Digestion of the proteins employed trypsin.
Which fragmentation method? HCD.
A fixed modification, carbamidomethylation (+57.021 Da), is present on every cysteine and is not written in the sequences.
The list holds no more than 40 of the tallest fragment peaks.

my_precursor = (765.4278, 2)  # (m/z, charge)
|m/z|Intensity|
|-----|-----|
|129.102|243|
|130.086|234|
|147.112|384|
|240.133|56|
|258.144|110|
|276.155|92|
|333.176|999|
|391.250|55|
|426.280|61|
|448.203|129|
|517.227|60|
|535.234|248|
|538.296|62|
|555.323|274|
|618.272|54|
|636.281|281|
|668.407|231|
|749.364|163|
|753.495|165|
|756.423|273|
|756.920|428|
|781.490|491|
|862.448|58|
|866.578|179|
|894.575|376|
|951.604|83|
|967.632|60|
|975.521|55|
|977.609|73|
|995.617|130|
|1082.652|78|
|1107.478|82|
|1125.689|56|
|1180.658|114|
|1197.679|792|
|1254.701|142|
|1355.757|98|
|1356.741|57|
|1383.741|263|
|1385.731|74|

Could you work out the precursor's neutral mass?
Mass (neutral) 1528.841 Da, computed as (m/z − 1.00728) × 2.

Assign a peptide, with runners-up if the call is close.
1. RGIVELLLTSDGEK, 99%

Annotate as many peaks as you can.
333.176 y3
1197.679 b11
781.490 b7
756.920 parent-NH3 2+
147.112 y1
894.575 b8
636.281 y6
555.323 b5
756.423 parent-H2O 2+
1383.741 b13
535.234 y5
129.102 y1-H2O
130.086 y1-NH3
668.407 b6
866.578 a8
753.495 a7
749.364 y7
1254.701 b12
995.617 b9
448.203 y4
1180.658 b11-NH3
258.144 y2-H2O
276.155 y2
1082.652 b10
977.609 b9-H2O
538.296 b5-NH3
426.280 b4
517.227 y5-H2O
967.632 a9
862.448 y8
391.250 b7 2+
618.272 y6-H2O

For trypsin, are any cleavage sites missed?
The peptide has 1, after R1.

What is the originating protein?
Beta-galactosidase-1-like protein 3 (GLB1L3, Q8NCI6), residues 248 to 261.

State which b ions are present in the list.
b4, b5, b6, b7, b8, b9, b10, b11, b12 and b13.

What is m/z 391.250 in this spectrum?
Peak m/z 391.250 -> b7 2+: the first 7 residues (RGIVELL), charge 2+.